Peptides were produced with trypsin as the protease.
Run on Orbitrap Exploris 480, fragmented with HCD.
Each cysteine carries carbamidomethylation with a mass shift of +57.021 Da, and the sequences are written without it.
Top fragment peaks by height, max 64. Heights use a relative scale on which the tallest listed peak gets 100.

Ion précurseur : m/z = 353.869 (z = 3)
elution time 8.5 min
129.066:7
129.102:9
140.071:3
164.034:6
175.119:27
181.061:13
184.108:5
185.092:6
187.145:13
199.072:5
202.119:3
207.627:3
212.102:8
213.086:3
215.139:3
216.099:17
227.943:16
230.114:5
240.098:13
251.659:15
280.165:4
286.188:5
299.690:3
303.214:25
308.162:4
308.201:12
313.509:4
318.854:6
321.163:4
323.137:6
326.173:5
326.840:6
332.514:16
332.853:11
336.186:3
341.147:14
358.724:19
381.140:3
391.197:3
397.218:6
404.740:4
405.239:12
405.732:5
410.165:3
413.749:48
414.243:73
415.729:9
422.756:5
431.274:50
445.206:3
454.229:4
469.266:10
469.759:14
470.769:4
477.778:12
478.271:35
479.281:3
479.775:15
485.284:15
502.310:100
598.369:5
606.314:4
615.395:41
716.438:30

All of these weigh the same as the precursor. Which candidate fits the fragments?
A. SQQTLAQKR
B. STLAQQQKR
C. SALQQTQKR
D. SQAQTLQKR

A, which is SQQTLAQKR. b and y ions matched in the spectrum: 12 for A, 4 for B, 3 for C and 5 for D.

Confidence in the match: high, 99%
Identified fragments: y1 = 175.119, TL-CO internal = 187.145, b2-NH3 = 199.072, QT-CO internal = 202.119, y3-NH3++ = 207.627, QT-H2O internal = 212.102, TL internal = 215.139, b2 = 216.099, QT internal = 230.114, y4++ = 251.659, y2-NH3 = 286.188, y5-NH3++ = 299.690, y2 = 303.214, y5++ = 308.201, y6++ = 358.724, y7-H2O++ = 413.749, y3-NH3 = 414.243, y7++ = 422.756, y3 = 431.274, b4 = 445.206, y8-H2O++ = 477.778, y8-NH3++ = 478.271, y4-NH3 = 485.284, y4 = 502.310, y5-NH3 = 598.369, y5 = 615.395, y6 = 716.438